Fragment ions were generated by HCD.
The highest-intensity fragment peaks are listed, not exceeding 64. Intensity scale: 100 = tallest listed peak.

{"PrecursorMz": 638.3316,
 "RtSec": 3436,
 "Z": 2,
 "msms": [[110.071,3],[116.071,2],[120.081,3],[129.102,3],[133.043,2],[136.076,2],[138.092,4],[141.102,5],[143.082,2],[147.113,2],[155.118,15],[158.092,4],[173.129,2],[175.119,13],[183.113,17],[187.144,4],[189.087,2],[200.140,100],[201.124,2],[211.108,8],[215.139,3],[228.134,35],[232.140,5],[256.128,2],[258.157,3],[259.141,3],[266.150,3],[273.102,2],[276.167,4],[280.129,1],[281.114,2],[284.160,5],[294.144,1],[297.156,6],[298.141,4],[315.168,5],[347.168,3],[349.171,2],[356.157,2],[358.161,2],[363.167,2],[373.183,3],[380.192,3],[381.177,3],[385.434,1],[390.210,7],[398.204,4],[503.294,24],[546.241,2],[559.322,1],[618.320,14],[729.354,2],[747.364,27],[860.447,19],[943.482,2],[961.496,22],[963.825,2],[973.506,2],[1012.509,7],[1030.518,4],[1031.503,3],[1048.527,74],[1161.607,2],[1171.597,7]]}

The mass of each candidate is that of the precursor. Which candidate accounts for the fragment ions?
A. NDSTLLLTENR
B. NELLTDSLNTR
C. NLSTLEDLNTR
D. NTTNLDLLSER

Answer: C
The counts of b and y ions that match are 2 for A, 5 for B, 12 for C and 2 for D.

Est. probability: 99%
Assignments: 175.119 = y1 | 276.167 = y2 | 390.210 = y3 | 503.294 = y4 | 618.320 = y5 | 747.364 = y6 | 860.447 = y7 | 961.496 = y8 | 1048.527 = y9 | 1161.607 = y10 | 228.134 = b2 | 315.168 = b3 | 158.092 = y1-NH3 | 258.157 = y2-H2O | 259.141 = y2-NH3 | 373.183 = y3-NH3 | 729.354 = y6-H2O | 943.482 = y8-H2O | 1030.518 = y9-H2O | 1031.503 = y9-NH3 | 211.108 = b2-NH3 | 297.156 = b3-H2O | 298.141 = b3-NH3 | 398.204 = b4-H2O | 200.140 = a2 | 173.129 = internal LS-CO | 183.113 = internal LS-H2O | 187.144 = internal TL-CO | 189.087 = internal ST | 201.124 = internal LS | 215.139 = internal TL | 358.161 = internal LED